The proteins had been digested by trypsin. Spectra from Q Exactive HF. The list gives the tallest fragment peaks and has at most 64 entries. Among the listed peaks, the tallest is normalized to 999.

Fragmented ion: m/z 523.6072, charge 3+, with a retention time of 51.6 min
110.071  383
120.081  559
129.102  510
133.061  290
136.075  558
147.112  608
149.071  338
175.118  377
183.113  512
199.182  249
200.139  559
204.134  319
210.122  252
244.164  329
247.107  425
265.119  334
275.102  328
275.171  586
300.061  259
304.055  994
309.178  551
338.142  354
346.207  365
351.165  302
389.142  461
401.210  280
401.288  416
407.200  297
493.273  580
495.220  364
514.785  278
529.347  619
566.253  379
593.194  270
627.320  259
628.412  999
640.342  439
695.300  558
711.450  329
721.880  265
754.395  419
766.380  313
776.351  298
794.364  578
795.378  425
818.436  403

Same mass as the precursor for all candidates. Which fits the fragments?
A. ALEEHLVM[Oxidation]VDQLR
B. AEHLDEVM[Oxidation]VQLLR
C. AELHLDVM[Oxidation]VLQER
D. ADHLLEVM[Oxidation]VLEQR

B
Match counts for b and y ions: 1 for A, 8 for B, 1 for C and 1 for D.

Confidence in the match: very strong, 99%
Assigned peaks: 628.412 [y5], 529.347 [y4], 493.273 [y8-H2O++], 794.364 [b7], 695.300 [b6], 401.288 [y3], 110.071 [imm H], 566.253 [b5], 175.118 [y1], 495.220 [internal EHLD], 338.142 [b3], 711.450 [y6-CH4SO], 776.351 [b7-H2O]